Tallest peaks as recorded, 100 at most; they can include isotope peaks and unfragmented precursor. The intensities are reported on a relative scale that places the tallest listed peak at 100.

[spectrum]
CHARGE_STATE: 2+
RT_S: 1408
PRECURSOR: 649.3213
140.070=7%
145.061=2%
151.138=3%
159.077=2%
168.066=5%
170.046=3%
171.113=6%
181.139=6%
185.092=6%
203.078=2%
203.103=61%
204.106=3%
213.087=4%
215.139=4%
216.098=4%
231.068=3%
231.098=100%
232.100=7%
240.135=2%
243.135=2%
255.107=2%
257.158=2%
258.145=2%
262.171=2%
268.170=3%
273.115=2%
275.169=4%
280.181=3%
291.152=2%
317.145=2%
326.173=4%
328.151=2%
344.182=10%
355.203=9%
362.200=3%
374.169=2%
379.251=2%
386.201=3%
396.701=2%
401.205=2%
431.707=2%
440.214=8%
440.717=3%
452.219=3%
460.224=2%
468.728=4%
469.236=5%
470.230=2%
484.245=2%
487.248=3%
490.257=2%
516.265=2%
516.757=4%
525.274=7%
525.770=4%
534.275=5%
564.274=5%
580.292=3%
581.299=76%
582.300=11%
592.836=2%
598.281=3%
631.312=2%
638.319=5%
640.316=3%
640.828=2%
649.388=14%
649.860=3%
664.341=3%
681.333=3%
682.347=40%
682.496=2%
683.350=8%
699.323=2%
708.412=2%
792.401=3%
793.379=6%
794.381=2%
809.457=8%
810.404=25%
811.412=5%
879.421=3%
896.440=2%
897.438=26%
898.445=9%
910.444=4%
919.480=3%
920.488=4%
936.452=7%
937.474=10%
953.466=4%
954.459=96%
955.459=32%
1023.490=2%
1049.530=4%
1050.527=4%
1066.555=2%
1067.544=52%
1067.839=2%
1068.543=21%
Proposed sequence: TELGSQTPESSR[Label:13C(6)] (confidence 0.99)
Calculated monoisotopic mass: 1296.6253 Da
Precursor mass error: +2.1 ppm
Bond coverage: 10 of 11
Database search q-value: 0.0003
Protein: KAT8 regulatory NSL complex subunit 2 (KANSL2, Q9H9L4)
Location: 125-136
Neutral mass: 1296.628 Da
Residues the ladder does not order: T1-E2
Peak labels: GS internal = 145.061; LG internal = 171.113; y1 = 181.139; a2 = 203.103; a2 iso1 = 204.106; b2-H2O = 213.087; EL-CO internal = 215.139; SQ internal = 216.098; b2 = 231.098; b2 iso1 = 232.100; LGS-H2O internal = 240.135; EL internal = 243.135; LGS internal = 258.145; y2 = 268.170; SQT internal = 317.145; b3-H2O = 326.173; TPE internal = 328.151; b3 = 344.182; y3 = 355.203; GSQT internal = 374.169; LGSQ internal = 386.201; y7-H2O++ = 396.701; b4 = 401.205; y8-H2O++ = 440.214; y8-H2O++ iso1 = 440.717; y9-H2O++ = 468.728; b5-H2O = 470.230; y4 = 484.245; y10-H2O++ = 525.274; y10-H2O++ iso1 = 525.770; y10++ = 534.275; y5-NH3 = 564.274; y5 = 581.299; y5 iso1 = 582.300; b6-H2O = 598.281; prec-H2O++ = 640.316; y6-H2O = 664.341; y6 = 682.347; y6 iso1 = 683.350; y7-H2O = 792.401; y7-NH3 = 793.379; y7-NH3 iso1 = 794.381; y7 = 810.404; y7 iso1 = 811.412; y8-H2O = 879.421; y8 = 897.438; y8 iso1 = 898.445; y9-H2O = 936.452; y9 = 954.459; y9 iso1 = 955.459; y10-H2O = 1049.530; y10-H2O iso1 = 1050.527; y10 = 1067.544; y10 iso1 = 1068.543

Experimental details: The biological source of the sample is Homo sapiens. Experimental condition: strain: HAP1; material: cells; dose: 5 µM; time: 4 hours; extract: diGly (ubiquitin remnant) peptide enrichment. Enzyme used for proteolysis: trypsin. The spectra come from Q Exactive Plus, and fragmentation was by HCD.